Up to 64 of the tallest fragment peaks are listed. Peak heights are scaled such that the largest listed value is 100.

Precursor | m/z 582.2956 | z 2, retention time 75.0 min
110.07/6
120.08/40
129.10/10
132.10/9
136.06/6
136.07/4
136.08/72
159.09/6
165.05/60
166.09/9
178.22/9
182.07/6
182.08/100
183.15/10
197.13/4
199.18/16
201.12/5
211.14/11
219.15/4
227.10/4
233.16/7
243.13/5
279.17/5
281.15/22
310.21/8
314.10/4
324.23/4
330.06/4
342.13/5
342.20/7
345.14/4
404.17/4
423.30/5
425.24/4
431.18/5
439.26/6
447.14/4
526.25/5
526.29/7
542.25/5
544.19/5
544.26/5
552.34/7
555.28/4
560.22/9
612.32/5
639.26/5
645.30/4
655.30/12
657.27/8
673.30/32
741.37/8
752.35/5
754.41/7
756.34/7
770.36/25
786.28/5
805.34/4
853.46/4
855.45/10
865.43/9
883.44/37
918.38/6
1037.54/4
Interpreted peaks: 182.08 [y1 +Y], 281.15 [y2 +V], 342.20 [b3 +LLD], 544.26 [b5 +SD], 673.30 [b6 +E], 770.36 [b7 +P], 883.44 [b8 +L], 526.25 [b5-H2O], 655.30 [b6-H2O], 752.35 [b7-H2O], 865.43 [b8-H2O], 199.18 [a2], 645.30 [a6], 855.45 [a8], 183.15 [PL-CO internal], 211.14 [PL internal], 227.10 [EP internal], 310.21 [PLV internal], 342.13 [DEP internal], 431.18 [LDSD internal], 439.26 [EPLV internal], 447.14 [DSDE internal], 136.08 [imm Y]
Best candidate: LLDSDEPLVY, probability 99%
Mass error: +0.8 ppm
Bond coverage: 6 of 9
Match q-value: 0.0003
From protein: Long-chain-fatty-acid--CoA ligase 1 (ACSL1, P33121)
Residues: 75-84
Species: Homo sapiens
Measured neutral mass: 1162.577 Da

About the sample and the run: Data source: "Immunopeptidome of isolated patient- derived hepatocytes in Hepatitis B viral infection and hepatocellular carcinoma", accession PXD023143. organism=Homo sapiens. The sample: extract: HLA-I bound peptides (immunoprecipitation). No enzymatic digestion preceded the measurement of these peptides. Instrument: Orbitrap Fusion Lumos, HCD.